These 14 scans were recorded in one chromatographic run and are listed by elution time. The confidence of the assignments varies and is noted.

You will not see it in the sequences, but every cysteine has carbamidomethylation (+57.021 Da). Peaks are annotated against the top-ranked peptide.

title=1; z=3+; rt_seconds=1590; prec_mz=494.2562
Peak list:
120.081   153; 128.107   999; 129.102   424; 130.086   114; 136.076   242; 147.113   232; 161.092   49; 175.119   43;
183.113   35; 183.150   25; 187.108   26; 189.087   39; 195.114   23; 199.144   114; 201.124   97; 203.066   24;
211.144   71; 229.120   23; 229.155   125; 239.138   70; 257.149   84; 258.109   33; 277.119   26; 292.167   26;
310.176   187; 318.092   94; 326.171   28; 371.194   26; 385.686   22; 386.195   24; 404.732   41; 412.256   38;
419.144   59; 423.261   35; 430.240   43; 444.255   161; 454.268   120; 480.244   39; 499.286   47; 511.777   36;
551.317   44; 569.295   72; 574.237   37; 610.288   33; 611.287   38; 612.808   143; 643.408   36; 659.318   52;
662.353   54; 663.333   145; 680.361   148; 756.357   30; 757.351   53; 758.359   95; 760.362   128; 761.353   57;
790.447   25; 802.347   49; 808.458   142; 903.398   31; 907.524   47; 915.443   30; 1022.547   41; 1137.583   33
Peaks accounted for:
m/z 128.11: a(1)
m/z 129.10: y(1)-H2O
m/z 130.09: y(1)-NH3
m/z 136.08: imm. Y
m/z 147.11: y(1)
m/z 161.09: TS-CO internal
m/z 189.09: TS internal
m/z 203.07: SD internal
m/z 229.16: a(2)
m/z 239.14: b(2)-H2O
m/z 257.15: b(2)
m/z 258.11: EQ internal
m/z 292.17: y(2)-H2O
m/z 310.18: y(2)
m/z 318.09: SDD internal
m/z 326.17: b(3)-H2O
m/z 371.19: EQI internal
m/z 404.73: y(6)(2+)
m/z 419.14: TSDD internal
m/z 423.26: y(3)
m/z 454.27: y(7)(2+)
m/z 499.29: KEQI internal
m/z 511.78: y(8)(2+)
m/z 551.32: y(4)
m/z 569.30: y(9)(2+)
m/z 574.24: b(5)
m/z 612.81: y(10)(2+)
m/z 659.32: b(11)-NH3(2+)
m/z 662.35: y(5)-H2O
m/z 663.33: y(11)(2+)
m/z 680.36: y(5)
m/z 790.45: y(6)-H2O
m/z 808.46: y(6)
m/z 907.52: y(7)
m/z 1022.55: y(8)
m/z 1137.58: y(9)
Best hit: [+42.0106]-LTSDDVKEQIYK [85%]
Molecular formula: C65H105N15O24 | From protein: Small ribosomal subunit protein uS15 (RPS13, P62277) | Order taken from the database: none

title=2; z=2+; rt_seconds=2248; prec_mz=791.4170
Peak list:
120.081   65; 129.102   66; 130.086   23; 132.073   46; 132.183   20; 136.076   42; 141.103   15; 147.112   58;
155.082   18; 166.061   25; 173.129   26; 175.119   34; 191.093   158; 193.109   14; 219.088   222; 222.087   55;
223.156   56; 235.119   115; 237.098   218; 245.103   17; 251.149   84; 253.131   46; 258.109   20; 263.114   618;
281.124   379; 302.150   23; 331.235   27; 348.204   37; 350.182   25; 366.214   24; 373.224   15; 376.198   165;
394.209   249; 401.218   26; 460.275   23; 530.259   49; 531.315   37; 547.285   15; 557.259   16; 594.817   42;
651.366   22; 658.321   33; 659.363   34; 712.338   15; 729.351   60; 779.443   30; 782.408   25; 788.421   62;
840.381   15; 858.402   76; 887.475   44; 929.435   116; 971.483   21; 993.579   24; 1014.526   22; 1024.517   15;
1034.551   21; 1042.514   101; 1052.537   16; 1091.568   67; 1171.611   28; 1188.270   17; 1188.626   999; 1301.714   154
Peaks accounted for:
m/z 120.08: imm. F
m/z 129.10: y(1)-H2O
m/z 130.09: y(1)-NH3
m/z 147.11: y(1)
m/z 155.08: PG internal
m/z 223.16: HL-CO internal
m/z 251.15: HL internal
m/z 253.13: a(2)
m/z 258.11: EQ internal
m/z 263.11: b(2)-H2O
m/z 281.12: b(2)
m/z 302.15: PGF internal
m/z 331.24: y(3)
m/z 348.20: HLP internal
m/z 366.21: a(3)
m/z 376.20: b(3)-H2O
m/z 394.21: b(3)
m/z 401.22: PGFV internal
m/z 460.28: y(4)
m/z 530.26: PGFVE internal
m/z 531.32: y(5)
m/z 594.82: y(11)(2+)
m/z 651.37: y(12)(2+)
m/z 658.32: PGFVEQ internal
m/z 659.36: y(6)
m/z 782.41: precursor-H2O(2+)
m/z 788.42: y(7)
m/z 887.48: y(8)
m/z 1034.55: y(9)
m/z 1091.57: y(10)
m/z 1171.61: y(11)-NH3
m/z 1188.63: y(11)
m/z 1301.71: y(12)
Best hit: [+42.0106]-THLPGFVEQAEALK [85%]
Molecular formula: C72H112N18O22 | From protein: Peroxiredoxin-5, mitochondrial (PRDX5, P30044) | Order taken from the database: T1-H2, A12-L13

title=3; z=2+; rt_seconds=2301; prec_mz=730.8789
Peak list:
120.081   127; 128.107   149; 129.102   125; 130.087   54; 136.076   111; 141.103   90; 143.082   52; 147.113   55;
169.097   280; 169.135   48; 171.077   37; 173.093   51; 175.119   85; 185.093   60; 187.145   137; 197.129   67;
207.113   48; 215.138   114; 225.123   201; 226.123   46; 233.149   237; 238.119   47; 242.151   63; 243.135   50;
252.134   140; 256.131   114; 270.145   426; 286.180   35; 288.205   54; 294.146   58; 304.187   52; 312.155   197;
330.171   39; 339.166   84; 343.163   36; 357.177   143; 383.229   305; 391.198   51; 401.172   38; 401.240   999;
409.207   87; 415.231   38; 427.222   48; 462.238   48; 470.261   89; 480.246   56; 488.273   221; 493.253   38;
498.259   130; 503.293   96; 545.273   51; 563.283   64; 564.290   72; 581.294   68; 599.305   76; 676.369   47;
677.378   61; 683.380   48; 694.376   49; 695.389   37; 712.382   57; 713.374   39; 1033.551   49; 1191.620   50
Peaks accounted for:
m/z 120.08: imm. F
m/z 143.08: a(2)
m/z 171.08: b(2)
m/z 175.12: y(1)
m/z 242.15: a(3)
m/z 252.13: b(3)-H2O
m/z 270.15: b(3)
m/z 339.17: b(4)-H2O
m/z 357.18: b(4)
m/z 470.26: EQVI internal
m/z 493.25: y(4)
m/z 564.29: y(5)
m/z 677.38: y(6)
m/z 1033.55: y(9)
m/z 1191.62: y(11)
Best hit: [+42.0106]-GAVSAEQVIAGFNR [85%]
Molecular formula: C63H101N19O21 | From protein: Prefoldin subunit 2 (PFDN2, Q9UHV9) | Order taken from the database: G1-A2, E6-V8, G11-N13

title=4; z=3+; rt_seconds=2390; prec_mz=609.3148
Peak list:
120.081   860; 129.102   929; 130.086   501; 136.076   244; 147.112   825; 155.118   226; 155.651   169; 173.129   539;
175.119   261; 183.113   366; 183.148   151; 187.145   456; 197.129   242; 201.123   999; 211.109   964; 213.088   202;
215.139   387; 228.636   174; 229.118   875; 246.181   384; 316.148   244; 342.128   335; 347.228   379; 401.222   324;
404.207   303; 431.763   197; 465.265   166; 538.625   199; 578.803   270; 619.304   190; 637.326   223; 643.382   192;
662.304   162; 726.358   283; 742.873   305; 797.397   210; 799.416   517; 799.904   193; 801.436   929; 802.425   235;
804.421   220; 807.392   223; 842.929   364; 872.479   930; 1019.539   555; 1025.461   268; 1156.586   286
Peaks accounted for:
m/z 120.08: imm. F
m/z 129.10: y(1)-H2O
m/z 130.09: y(1)-NH3
m/z 147.11: y(1)
m/z 187.15: LT-CO internal
m/z 197.13: LT-H2O internal
m/z 201.12: a(2)
m/z 211.11: b(2)-H2O
m/z 213.09: PD internal
m/z 215.14: LT internal
m/z 229.12: b(2)
m/z 246.18: y(2)
m/z 316.15: SLD internal
m/z 342.13: PDE internal
m/z 347.23: y(3)
m/z 401.22: y(7)(2+)
m/z 404.21: b(7)(2+)
m/z 578.80: y(10)(2+)
m/z 619.30: b(11)(2+)
m/z 742.87: y(13)(2+)
m/z 799.42: y(14)(2+)
m/z 801.44: y(7)
m/z 807.39: b(7)
m/z 842.93: y(15)(2+)
m/z 872.48: y(8)
m/z 1019.54: y(9)
m/z 1156.59: y(10)
Best hit: [+42.0106]-VSLDVNHFAPDELTVK [80%]

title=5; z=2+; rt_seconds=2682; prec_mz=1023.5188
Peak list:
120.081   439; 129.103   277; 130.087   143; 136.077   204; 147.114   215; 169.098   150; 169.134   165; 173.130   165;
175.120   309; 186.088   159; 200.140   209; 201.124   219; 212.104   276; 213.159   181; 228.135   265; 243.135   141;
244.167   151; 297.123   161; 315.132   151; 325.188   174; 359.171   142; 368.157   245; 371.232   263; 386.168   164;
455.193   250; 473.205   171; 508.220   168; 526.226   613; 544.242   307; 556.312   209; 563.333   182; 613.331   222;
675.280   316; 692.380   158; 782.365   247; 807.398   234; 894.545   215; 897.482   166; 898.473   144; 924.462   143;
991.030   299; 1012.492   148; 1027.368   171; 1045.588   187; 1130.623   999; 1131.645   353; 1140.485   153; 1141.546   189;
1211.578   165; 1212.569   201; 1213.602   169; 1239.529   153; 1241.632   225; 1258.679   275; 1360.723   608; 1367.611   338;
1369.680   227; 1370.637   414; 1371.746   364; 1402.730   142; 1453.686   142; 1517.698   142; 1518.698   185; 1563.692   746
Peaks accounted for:
m/z 120.08: imm. F
m/z 129.10: y(1)-H2O
m/z 130.09: y(1)-NH3
m/z 147.11: y(1)
m/z 297.12: b(4)-H2O
m/z 315.13: b(4)
m/z 368.16: b(5)-H2O
m/z 386.17: b(5)
m/z 455.19: b(6)-H2O
m/z 473.21: b(6)
m/z 526.23: b(7)-H2O
m/z 544.24: b(7)
m/z 675.28: b(8)
m/z 692.38: y(6)
m/z 807.40: y(7)
m/z 1130.62: y(10)
m/z 1241.63: y(11)-NH3
m/z 1258.68: y(11)
m/z 1371.75: y(12)
Best hit: [+42.0106]-AGGSASAMLQPLLDNQVGFK [85%]
Molecular formula: C89H144N24O29S | From protein: Proteasome subunit beta type-1 (PSMB1, P20618) | Order taken from the database: A1-S4, P11-L13, N15-F19

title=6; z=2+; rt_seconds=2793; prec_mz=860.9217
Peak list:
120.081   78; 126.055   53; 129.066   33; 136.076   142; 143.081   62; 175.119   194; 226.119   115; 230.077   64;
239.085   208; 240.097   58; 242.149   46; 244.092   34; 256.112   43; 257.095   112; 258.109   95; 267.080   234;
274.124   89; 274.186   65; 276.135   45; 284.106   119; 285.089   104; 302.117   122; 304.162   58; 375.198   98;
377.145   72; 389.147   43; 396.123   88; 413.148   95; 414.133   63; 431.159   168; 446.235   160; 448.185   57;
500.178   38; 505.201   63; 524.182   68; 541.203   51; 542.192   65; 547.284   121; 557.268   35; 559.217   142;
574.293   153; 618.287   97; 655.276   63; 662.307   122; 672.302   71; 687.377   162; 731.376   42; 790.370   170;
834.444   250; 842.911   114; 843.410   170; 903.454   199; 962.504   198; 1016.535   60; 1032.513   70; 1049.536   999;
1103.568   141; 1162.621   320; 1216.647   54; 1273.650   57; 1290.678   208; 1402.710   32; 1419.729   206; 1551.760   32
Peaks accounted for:
m/z 120.08: imm. F
m/z 143.08: a(1)
m/z 175.12: y(1)
m/z 240.10: EQ-H2O internal
m/z 242.15: QI internal
m/z 258.11: EQ internal
m/z 274.12: a(2)
m/z 276.14: QF internal
m/z 284.11: b(2)-H2O
m/z 285.09: b(2)-NH3
m/z 302.12: b(2)
m/z 304.16: y(2)
m/z 375.20: y(3)
m/z 389.15: MEQ internal
m/z 413.15: b(3)-H2O
m/z 414.13: b(3)-NH3
m/z 431.16: b(3)
m/z 446.24: y(4)
m/z 541.20: b(4)-H2O
m/z 542.19: b(4)-NH3
m/z 557.27: y(5)-NH3
m/z 559.22: b(4)
m/z 574.29: y(5)
m/z 655.28: b(5)-NH3
m/z 672.30: b(5)
m/z 687.38: y(6)
m/z 834.44: y(7)
m/z 962.50: y(8)
m/z 1032.51: y(9)-NH3
m/z 1049.54: y(9)
m/z 1162.62: y(10)
m/z 1273.65: y(11)-NH3
m/z 1290.68: y(11)
m/z 1419.73: y(12)
Best hit: [+42.0106]-QMEQISQFLQAAER [35%]

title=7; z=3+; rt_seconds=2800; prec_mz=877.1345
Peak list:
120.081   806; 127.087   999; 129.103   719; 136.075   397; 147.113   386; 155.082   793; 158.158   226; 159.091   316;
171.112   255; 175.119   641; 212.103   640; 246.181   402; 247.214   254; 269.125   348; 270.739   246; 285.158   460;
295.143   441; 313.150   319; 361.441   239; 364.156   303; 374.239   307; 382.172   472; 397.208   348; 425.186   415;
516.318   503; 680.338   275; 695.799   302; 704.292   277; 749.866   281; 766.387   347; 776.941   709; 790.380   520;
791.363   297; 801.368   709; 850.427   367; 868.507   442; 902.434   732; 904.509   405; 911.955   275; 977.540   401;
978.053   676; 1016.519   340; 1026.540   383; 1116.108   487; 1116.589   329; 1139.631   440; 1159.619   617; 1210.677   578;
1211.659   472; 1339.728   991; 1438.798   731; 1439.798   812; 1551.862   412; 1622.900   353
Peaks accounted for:
m/z 120.08: imm. F
m/z 127.09: a(2)
m/z 129.10: y(1)-H2O
m/z 147.11: y(1)
m/z 155.08: b(2)
m/z 171.11: VA internal
m/z 212.10: b(3)
m/z 246.18: y(2)
m/z 295.14: b(4)-H2O
m/z 313.15: b(4)
m/z 374.24: y(3)
m/z 382.17: b(5)-H2O
m/z 516.32: y(5)
m/z 868.51: y(17)(2+)
m/z 977.54: y(19)(2+)
m/z 1026.54: y(10)
m/z 1139.63: y(11)
m/z 1210.68: y(12)
m/z 1339.73: y(13)
m/z 1438.80: y(14)
m/z 1439.80: y(14)+i
m/z 1551.86: y(15)
m/z 1622.90: y(16)
Best hit: GPGTSFEFALAIVEALN[-17.0265]GKEVAAQVK [70%]

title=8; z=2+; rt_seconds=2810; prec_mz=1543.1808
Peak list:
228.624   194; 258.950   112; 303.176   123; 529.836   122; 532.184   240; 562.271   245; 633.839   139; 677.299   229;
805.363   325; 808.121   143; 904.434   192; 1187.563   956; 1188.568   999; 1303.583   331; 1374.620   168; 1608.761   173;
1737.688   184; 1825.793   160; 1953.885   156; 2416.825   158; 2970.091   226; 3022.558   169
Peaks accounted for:
m/z 303.18: y(2)
m/z 532.18: b(5)
m/z 562.27: y(4)
m/z 677.30: y(5)
m/z 805.36: y(6)
m/z 904.43: y(7)
m/z 1187.56: y(9)
m/z 1188.57: y(9)+i
Best hit: DAANCWTSLLESEYAADPWVQDQMQR isolated at M+1 [90%]
Molecular formula: C132H194N36O46S2 | From protein: NudC domain-containing protein 2 (NUDCD2, Q8WVJ2) | Order taken from the database: D1-C5, W6-D17, P18-W19, Q23-M24, Q25-R26

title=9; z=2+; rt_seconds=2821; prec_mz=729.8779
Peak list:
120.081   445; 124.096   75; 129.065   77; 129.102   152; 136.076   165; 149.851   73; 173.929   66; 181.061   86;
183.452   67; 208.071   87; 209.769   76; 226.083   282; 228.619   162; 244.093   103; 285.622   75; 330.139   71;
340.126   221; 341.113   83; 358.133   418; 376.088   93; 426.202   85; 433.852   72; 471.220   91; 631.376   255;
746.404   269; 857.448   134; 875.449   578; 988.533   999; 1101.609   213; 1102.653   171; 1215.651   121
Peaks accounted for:
m/z 129.07: a(1)
m/z 226.08: b(2)-H2O
m/z 244.09: b(2)
m/z 330.14: a(3)
m/z 340.13: b(3)-H2O
m/z 341.11: b(3)-NH3
m/z 358.13: b(3)
m/z 471.22: b(4)
m/z 631.38: y(5)
m/z 746.40: y(6)
m/z 857.45: y(7)-H2O
m/z 875.45: y(7)
m/z 988.53: y(8)
m/z 1101.61: y(9)
m/z 1215.65: y(10)
Best hit: [+42.0106]-NSNILEDLETLR [85%]
Molecular formula: C61H103N17O24 | From protein: Coatomer subunit delta (ARCN1, P48444) | Order taken from the database: N1-S2, L8-R12

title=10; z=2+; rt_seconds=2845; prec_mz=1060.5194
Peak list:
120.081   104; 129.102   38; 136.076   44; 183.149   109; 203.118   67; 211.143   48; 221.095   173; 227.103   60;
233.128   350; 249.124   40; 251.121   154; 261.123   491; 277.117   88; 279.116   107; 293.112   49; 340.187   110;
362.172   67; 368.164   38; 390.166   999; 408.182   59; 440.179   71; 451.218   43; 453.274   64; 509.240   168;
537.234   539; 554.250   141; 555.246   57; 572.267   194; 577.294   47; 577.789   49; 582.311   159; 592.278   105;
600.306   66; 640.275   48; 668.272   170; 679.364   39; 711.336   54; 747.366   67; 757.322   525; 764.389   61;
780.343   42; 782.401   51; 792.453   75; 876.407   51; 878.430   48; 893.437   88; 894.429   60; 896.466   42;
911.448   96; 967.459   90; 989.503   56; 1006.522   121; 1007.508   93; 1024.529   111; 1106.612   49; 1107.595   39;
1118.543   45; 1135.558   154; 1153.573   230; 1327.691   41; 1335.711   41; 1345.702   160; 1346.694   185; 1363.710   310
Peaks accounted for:
m/z 120.08: imm. F
m/z 136.08: imm. Y
m/z 221.10: y(2)
m/z 340.19: PEL internal
m/z 368.16: y(3)
m/z 390.17: PYE internal
m/z 440.18: YEF internal
m/z 453.27: PELL internal
m/z 537.23: PYEF internal
m/z 555.25: b(5)-NH3
m/z 572.27: b(5)
m/z 577.29: b(10)(2+)
m/z 582.31: PELLE internal
m/z 600.31: PIPYE internal
m/z 668.27: PYEFM internal
m/z 679.36: PELLEP internal
m/z 747.37: PIPYEF internal
m/z 757.32: y(6)
m/z 893.44: b(8)-H2O
m/z 894.43: b(8)-NH3
m/z 911.45: b(8)
m/z 967.46: y(8)
m/z 1006.52: b(9)-H2O
m/z 1007.51: b(9)-NH3
m/z 1024.53: b(9)
m/z 1135.56: b(10)-H2O
m/z 1153.57: b(10)
m/z 1335.71: a(12)
m/z 1345.70: b(12)-H2O
m/z 1346.69: b(12)-NH3
m/z 1363.71: b(12)
Best hit: [+42.0106]-TNGKEPELLEPIPYEFMA [30%]

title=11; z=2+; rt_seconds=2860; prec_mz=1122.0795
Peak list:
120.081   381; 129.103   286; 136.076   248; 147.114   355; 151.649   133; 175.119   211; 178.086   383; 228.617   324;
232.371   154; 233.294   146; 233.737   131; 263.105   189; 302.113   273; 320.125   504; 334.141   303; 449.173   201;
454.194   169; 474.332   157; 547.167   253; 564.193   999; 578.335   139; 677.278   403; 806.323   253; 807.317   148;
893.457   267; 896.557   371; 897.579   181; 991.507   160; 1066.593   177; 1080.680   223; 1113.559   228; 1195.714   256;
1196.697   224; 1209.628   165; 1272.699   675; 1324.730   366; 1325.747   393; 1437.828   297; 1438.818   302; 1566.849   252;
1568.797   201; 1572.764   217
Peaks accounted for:
m/z 129.10: y(1)-H2O
m/z 136.08: imm. Y
m/z 147.11: y(1)
m/z 178.09: a(1)
m/z 302.11: b(2)-H2O
m/z 320.13: b(2)
m/z 449.17: b(3)
m/z 474.33: y(4)
m/z 547.17: b(4)-NH3
m/z 564.19: b(4)
m/z 677.28: b(5)
m/z 806.32: b(6)
m/z 896.56: y(8)
m/z 1080.68: y(10)
m/z 1113.56: precursor-NH3(2+)
m/z 1195.71: y(11)
m/z 1324.73: y(12)
m/z 1437.83: y(13)
m/z 1566.85: y(14)
Best hit: [+42.0106]-YNEDLELEDAIHTAILTLK [85%]
Molecular formula: C100H159N23O35 | From protein: Proteasome subunit alpha type-2 (PSMA2, P25787) | Order taken from the database: Y1-N2, A10-I11, H12-I15, L16-L18

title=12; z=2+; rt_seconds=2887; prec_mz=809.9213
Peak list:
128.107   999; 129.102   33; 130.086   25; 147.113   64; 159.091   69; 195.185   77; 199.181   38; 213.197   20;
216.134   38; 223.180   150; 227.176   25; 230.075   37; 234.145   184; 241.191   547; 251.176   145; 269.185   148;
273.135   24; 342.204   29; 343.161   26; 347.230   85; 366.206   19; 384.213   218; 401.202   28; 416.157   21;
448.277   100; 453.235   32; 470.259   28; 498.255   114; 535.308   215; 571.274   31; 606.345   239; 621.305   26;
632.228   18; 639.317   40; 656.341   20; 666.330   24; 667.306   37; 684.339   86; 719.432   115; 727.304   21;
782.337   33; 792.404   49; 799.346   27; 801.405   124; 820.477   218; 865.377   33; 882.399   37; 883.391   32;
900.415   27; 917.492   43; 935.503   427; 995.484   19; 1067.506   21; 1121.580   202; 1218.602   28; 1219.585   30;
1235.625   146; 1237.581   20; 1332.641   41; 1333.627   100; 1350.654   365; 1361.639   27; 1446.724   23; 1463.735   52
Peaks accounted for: no ion series assigned
Best hit: unassigned

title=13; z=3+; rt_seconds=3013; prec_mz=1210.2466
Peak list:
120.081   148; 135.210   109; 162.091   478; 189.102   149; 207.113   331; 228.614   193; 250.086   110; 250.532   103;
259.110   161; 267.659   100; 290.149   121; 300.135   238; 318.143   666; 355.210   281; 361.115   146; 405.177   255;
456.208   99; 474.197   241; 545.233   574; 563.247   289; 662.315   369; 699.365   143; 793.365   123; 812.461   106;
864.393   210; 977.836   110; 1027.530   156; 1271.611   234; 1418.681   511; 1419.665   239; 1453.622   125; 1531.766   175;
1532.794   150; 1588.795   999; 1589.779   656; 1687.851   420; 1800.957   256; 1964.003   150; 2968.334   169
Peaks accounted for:
m/z 120.08: imm. F
m/z 162.09: a(1)
m/z 290.15: a(2)
m/z 300.14: b(2)-H2O
m/z 318.14: b(2)
m/z 355.21: y(3)
m/z 405.18: b(3)
m/z 474.20: b(4)-H2O
m/z 545.23: b(5)-H2O
m/z 563.25: b(5)
m/z 662.32: b(6)
m/z 699.37: y(6)
m/z 793.37: b(7)
m/z 864.39: b(8)
m/z 1027.53: y(9)
m/z 1271.61: y(11)
m/z 1418.68: y(12)
m/z 1531.77: y(13)
m/z 1588.80: y(14)
m/z 1687.85: y(15)
m/z 1800.96: y(16)
m/z 1964.00: y(17)
Best hit: [+42.0106]-FQSSAVMALQEACEAYLVGLFEDTNLCAIHAK [90%]
Molecular formula: C159H246N40O51S3 | From protein: Histone H3.1 (H3C1, P68431) | Order taken from the database: F1-Q2, S4-A5, L9-A15, E22-D23, T24-L26, C27-I29, H30-K32

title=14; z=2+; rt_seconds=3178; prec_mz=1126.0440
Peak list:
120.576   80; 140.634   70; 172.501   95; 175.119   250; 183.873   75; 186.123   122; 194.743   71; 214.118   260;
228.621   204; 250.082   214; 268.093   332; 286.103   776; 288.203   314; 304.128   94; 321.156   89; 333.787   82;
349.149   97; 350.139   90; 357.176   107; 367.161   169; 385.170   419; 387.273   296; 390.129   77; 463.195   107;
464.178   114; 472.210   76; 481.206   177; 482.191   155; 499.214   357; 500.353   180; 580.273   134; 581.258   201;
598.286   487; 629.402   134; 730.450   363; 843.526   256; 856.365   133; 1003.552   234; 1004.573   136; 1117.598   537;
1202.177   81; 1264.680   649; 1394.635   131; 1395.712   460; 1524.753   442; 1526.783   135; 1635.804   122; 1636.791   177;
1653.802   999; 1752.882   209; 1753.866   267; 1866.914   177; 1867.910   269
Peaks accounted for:
m/z 175.12: y(1)
m/z 186.12: NV-CO internal
m/z 214.12: NV internal
m/z 268.09: b(2)-H2O
m/z 286.10: b(2)
m/z 288.20: y(2)
m/z 357.18: a(3)
m/z 367.16: b(3)-H2O
m/z 385.17: b(3)
m/z 387.27: y(3)
m/z 481.21: b(4)-H2O
m/z 482.19: b(4)-NH3
m/z 499.21: b(4)
m/z 500.35: y(4)
m/z 580.27: b(5)-H2O
m/z 581.26: b(5)-NH3
m/z 598.29: b(5)
m/z 629.40: y(5)
m/z 730.45: y(6)
m/z 843.53: y(7)
m/z 856.37: b(7)
m/z 1003.55: y(8)
m/z 1117.60: y(9)
m/z 1264.68: y(10)
m/z 1395.71: y(11)
m/z 1524.75: y(12)
m/z 1635.80: y(13)-H2O
m/z 1636.79: y(13)-NH3
m/z 1653.80: y(13)
m/z 1752.88: y(14)
m/z 1866.91: y(15)
m/z 1867.91: y(15)+i
Best hit: [+42.0106]-ENVNVEEMFNCITELVLR [65%]

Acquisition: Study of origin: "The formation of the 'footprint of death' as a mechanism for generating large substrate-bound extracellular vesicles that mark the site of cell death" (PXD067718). Species of origin: Homo sapiens. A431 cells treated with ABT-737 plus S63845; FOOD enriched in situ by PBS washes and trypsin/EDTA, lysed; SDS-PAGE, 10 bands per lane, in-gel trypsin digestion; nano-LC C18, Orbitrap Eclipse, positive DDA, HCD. The proteins underwent trypsin digestion. The fragmentation method was HCD, and the measurements were made on Orbitrap Eclipse.